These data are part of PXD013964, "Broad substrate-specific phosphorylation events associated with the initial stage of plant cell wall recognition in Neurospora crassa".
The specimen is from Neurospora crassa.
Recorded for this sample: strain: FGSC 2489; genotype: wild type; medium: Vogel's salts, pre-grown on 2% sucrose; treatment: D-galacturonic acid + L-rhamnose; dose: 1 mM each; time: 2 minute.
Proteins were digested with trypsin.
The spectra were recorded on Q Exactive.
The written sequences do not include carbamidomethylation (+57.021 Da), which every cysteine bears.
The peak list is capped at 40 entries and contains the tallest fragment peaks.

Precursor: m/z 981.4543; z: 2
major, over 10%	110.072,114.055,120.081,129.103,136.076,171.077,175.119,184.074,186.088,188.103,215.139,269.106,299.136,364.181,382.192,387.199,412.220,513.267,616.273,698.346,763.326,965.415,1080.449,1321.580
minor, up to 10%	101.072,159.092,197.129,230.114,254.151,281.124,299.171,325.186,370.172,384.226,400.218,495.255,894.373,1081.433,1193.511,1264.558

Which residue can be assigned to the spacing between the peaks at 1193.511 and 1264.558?
The separation is 71.047, consistent with alanine (A) at residue mass 71.037.

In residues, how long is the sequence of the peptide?
It contains 18 residues.

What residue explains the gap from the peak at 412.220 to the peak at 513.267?
The residue mass of threonine (T) is 101.048, which matches the gap of 101.047.

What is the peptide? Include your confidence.
[Acetyl]-AGQITQGALDAMFNDPDR (prob. 99%)

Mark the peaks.
* 101.072 = imm. Q
* 114.055 = b1
* 120.081 = imm. F
* 171.077 = b2
* 175.119 = y1
* 186.088 = internal GQ
* 197.129 = internal IT-H2O
* 215.139 = internal IT
* 230.114 = internal TQ
* 281.124 = b3-H2O
* 299.136 = b3
* 299.171 = internal GQI
* 370.172 = y3-NH3
* 384.226 = a4
* 387.199 = y3
* 400.218 = internal GQIT
* 412.220 = b4
* 495.255 = b5-H2O
* 513.267 = b5
* 616.273 = y5
* 698.346 = b7
* 763.326 = y6
* 894.373 = y7
* 965.415 = y8
* 1080.449 = y9
* 1193.511 = y10
* 1264.558 = y11
* 1321.580 = y12

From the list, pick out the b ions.
b1, b2, b3, b4, b5 and b7.

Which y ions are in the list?
y1, y3, y5, y6, y7, y8, y9, y10, y11 and y12.

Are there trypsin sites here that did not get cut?
None.